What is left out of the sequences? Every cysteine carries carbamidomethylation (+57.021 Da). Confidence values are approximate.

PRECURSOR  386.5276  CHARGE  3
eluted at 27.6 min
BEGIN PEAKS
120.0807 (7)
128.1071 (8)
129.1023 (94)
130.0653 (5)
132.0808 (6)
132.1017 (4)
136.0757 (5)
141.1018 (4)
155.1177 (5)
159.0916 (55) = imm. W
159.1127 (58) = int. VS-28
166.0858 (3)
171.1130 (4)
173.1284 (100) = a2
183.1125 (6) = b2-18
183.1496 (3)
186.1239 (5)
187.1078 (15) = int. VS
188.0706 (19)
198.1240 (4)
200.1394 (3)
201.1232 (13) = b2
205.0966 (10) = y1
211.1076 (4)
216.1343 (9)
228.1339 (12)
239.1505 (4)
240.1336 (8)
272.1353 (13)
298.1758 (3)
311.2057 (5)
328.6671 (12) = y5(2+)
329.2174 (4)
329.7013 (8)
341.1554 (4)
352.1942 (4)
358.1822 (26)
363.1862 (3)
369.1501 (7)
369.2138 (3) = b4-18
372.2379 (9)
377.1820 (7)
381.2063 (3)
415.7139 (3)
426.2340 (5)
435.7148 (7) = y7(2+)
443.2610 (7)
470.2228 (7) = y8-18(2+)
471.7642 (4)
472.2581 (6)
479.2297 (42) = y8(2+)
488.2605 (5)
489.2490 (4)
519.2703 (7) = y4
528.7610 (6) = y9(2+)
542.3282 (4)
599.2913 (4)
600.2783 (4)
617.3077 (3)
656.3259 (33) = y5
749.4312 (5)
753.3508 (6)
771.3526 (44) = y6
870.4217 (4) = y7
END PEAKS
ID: TVSVDHRGTW
ID confidence: very high
Mods: none
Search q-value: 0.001
Source protein: Translocon-associated protein subunit delta (SSR4, P51571)
Position in protein: 133-142
Species: Homo sapiens
Neutral mass: 1156.561 Da
Residues whose order the peaks leave open: R7-T9

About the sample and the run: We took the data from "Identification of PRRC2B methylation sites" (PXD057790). Organism: Homo sapiens. Recorded for this sample: strain: HEK 293T; extract: chymotrypsin digest. Digestion: chymotrypsin. The mass spectrometer used was Q Exactive, with HCD as the fragmentation method.